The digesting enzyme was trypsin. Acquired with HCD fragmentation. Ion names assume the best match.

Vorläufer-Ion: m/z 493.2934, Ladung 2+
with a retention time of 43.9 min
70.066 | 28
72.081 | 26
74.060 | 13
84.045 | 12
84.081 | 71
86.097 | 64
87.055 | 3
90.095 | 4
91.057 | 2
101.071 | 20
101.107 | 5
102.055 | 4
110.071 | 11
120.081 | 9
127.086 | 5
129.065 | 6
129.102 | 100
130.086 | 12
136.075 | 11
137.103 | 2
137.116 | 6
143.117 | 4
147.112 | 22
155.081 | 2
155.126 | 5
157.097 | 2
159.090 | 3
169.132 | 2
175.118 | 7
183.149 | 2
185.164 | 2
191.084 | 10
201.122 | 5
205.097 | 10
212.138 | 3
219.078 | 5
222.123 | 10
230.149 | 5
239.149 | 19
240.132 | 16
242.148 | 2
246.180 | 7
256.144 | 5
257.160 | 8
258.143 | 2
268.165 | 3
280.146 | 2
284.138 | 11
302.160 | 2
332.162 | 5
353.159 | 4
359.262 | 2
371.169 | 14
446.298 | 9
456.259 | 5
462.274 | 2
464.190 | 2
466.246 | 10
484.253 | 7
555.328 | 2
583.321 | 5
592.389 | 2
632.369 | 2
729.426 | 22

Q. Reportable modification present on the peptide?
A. None to report.

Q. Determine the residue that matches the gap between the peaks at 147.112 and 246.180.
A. The interval measures 99.068 and matches valine (V), residue mass 99.068.

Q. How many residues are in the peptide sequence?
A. A total of 8 residues.

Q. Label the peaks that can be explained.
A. 70.066 immonium P | 72.081 immonium V | 84.045 immonium Q-NH3 | 84.081 immonium K-NH3 | 86.097 immonium L/I | 101.071 immonium Q | 101.107 a1 | 129.102 y1-H2O | 130.086 y1-NH3 | 147.112 y1 | 159.090 immonium W | 239.149 b2-H2O | 240.132 b2-NH3 | 246.180 y2 | 257.160 b2 | 353.159 internal PWS-H2O | 359.262 y3 | 371.169 internal PWS | 446.298 y4 | 484.253 internal PWSL | 583.321 internal PWSLV | 632.369 y5 | 729.426 y6

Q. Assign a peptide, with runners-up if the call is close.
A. KQPWSLVK
Posterior probability: 99%

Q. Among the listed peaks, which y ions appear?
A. y1, y2, y3, y4, y5 and y6.